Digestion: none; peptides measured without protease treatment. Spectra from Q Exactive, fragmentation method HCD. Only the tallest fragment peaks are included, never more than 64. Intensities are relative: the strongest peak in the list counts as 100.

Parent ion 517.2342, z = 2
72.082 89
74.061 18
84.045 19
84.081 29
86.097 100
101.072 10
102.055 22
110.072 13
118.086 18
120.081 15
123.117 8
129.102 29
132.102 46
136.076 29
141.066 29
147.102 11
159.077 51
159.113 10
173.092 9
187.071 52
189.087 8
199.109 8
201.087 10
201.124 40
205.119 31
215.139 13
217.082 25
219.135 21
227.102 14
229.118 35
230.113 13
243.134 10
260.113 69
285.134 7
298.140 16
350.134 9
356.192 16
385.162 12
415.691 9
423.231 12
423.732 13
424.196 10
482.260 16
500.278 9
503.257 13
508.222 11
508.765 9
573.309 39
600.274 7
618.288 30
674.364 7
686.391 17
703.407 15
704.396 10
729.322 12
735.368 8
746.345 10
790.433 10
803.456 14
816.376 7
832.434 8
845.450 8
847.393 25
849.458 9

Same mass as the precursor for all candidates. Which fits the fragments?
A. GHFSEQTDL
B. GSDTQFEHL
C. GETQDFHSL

Answer: C (GETQDFHSL). In terms of matched b and y ions, the counts are 1 for A, 1 for B and 9 for C.

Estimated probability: 0.99
Annotation: 132.102 y1, 219.135 y2, 356.192 y3, 503.257 y4, 618.288 y5, 746.345 y6, 847.393 y7, 424.196 y7^2+, 187.071 b2, 201.124 y2-18, 600.274 y5-18, 729.322 y6-17, 415.691 y7-17^2+, 159.077 a2, 508.222 p-18^2+, 74.061 imm. T, 84.045 imm. E-18, 86.097 imm. L/I, 101.072 imm. Q, 102.055 imm. E, 110.072 imm. H, 120.081 imm. F